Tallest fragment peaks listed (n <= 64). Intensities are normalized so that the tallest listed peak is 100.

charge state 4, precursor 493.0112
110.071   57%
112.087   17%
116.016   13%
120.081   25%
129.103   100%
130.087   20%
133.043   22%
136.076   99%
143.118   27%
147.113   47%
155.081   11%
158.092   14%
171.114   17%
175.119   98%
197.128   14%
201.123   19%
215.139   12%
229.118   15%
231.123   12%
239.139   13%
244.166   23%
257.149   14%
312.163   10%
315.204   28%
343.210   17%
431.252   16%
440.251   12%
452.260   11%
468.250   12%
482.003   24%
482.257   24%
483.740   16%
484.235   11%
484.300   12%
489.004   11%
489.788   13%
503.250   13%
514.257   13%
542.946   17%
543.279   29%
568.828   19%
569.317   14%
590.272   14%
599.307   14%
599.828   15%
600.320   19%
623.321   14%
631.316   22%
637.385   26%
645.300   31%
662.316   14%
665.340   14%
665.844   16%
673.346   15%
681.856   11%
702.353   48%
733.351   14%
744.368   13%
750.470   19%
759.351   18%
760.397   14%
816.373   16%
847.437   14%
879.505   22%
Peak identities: 175.12 [y1+] | 543.28 [y9++] | 133.04 [C(cam) immonium] | 568.83 [b9-NH3++] | 112.09 [R-NH3 immonium] | 542.95 [b13+++] | 343.21 [y3+] | 665.84 [y11++ isotope] | 816.37 [y7+] | 599.83 [y10++] | 590.27 [y5+] | 158.09 [y1-NH3+] | 847.44 [y14-H2O++] | 623.32 [y15+++] | 665.34 [y11++] | 503.25 [y4+] | 681.86 [b11-NH3++] | 312.16 [b5-NH3++]
Hits:
1) TRRPEMLLRPESC(+57.02)PAR (prob. 99%)
Modifications: carbamidomethylation on C13
Elemental formula: C81H141N29O24S2
Monoisotopic mass: 1968.0146 Da
Precursor mass error: +0.6 ppm
Share of listed intensity explained: 26%
Bond coverage: 9 of 15
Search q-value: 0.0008
Organism: Homo sapiens
Measured neutral mass: 1968.016 Da

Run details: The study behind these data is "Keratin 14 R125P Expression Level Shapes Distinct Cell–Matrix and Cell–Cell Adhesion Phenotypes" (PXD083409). The material is from Homo sapiens. Recorded for this sample: material: integrin adhesion complexes from keratinocytes; time: 72 h culture; extract: DTBP-crosslinked integrin adhesion complex isolation, in-gel trypsin digestion. Protein digestion was performed with trypsin. The peptides were measured on Q Exactive HF.